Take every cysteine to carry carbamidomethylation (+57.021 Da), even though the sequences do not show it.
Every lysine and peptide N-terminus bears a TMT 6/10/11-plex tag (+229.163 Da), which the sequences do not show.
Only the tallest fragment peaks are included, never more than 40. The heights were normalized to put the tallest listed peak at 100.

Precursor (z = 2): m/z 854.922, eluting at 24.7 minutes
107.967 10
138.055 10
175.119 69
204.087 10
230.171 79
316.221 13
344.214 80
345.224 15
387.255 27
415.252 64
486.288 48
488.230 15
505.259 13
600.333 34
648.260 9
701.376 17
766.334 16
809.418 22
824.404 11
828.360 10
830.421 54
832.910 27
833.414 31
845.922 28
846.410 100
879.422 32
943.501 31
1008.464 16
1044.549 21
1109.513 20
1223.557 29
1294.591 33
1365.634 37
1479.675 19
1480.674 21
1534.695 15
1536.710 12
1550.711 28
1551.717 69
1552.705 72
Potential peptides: {"NAANTELTCCGIR": "99%"}
Modifications: only the fixed ones | Calculated monoisotopic mass: 1707.8235 Da | Share of listed intensity explained: 71%
Fragment ions: {"y1": 175.119, "tag ion": 230.171, "a1": 316.221, "b1": 344.214, "y3": 345.224, "a2": 387.255, "b2": 415.252, "b3": 486.288, "y4-17": 488.230, "y4": 505.259, "b4": 600.333, "y5-17": 648.260, "b5": 701.376, "y6": 766.334, "b6": 830.421, "p-18^2": 845.922, "p-17^2": 846.410, "y7": 879.422, "b7": 943.501, "y8": 1008.464, "b8": 1044.549, "y9": 1109.513, "y10": 1223.557, "y11": 1294.591, "y12": 1365.634}

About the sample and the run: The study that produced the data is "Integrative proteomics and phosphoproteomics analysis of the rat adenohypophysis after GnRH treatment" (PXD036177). The biological material was derived from Rattus norvegicus. Protease used: trypsin. Mass spectrometer Q Exactive HF, fragmentation HCD.